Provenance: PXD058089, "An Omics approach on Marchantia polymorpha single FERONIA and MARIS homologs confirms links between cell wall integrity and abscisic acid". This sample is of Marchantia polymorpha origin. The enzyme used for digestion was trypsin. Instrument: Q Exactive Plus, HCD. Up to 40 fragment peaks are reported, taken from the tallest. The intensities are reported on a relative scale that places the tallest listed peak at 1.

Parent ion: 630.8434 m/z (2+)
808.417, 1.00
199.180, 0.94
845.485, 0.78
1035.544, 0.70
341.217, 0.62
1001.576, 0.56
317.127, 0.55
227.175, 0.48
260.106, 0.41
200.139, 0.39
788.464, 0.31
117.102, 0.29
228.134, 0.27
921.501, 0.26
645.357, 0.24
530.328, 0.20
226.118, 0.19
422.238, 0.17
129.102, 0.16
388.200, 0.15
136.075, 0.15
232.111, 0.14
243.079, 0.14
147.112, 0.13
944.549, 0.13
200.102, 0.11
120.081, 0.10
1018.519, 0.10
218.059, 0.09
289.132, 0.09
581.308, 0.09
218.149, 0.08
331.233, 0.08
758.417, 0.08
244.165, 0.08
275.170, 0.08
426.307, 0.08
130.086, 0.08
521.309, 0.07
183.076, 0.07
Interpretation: VC(cam)GVGPGLVFGAK (99%)
Chemical formula: C57H93N15O15S | Theoretical neutral mass: 1259.6696 Da | Observed mass: 1259.672 Da
Matched peaks: 120.081 (imm(F)); 129.102 (y1-H2O); 130.086 (y1-NH3); 147.112 (y1); 200.139 (y2-H2O); 218.149 (y2); 232.111 (a2); 260.106 (b2); 275.170 (y3); 289.132 (a3); 317.127 (b3); 422.238 (y4); 521.309 (y5); 581.308 (y12++); 788.464 (y8); 845.485 (y9); 944.549 (y10); 1001.576 (y11)
Likely co-fragmented peptide: LLNIYDAQLAK (2+), giving 227.175 (b2); 331.233 (y3); 341.217 (b3); 530.328 (y5); 645.357 (y6); 808.417 (y7); 921.501 (y8); 1035.544 (y9)